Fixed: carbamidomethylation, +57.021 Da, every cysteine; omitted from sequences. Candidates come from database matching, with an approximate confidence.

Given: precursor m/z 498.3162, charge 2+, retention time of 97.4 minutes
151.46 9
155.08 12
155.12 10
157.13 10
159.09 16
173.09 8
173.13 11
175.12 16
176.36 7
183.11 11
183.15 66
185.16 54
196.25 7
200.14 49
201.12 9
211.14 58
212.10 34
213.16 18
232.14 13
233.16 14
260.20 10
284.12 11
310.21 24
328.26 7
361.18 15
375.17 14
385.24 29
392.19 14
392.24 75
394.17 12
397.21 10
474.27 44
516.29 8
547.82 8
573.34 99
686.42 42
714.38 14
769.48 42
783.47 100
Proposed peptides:
1. VLPLVLEGR [99%]
Mods: none
Theoretical neutral mass: 994.6175 Da
Matched intensity: 62%
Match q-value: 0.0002
Source protein: NAD kinase (nadK, O67055)
Residues: 98-106
Matched peaks: y7 (783.47), y5 (573.34), y7²⁺ (392.24), int LP-CO (183.15), int LP (211.14), a2 (185.16), y4 (474.27), y6 (686.42), b3 (310.21), b2 (213.16), y1 (175.12), y3 (361.18), y2 (232.14)

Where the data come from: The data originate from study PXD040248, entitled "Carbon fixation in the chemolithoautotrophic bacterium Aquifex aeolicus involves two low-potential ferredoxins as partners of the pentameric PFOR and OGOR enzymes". The specimen is from Aquifex aeolicus. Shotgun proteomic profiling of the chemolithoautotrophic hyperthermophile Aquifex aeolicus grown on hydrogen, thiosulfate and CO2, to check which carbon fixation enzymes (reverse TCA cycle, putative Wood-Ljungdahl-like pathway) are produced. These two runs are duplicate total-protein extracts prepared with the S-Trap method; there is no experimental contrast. Protease used: trypsin. Spectra from Q Exactive, fragmentation method HCD.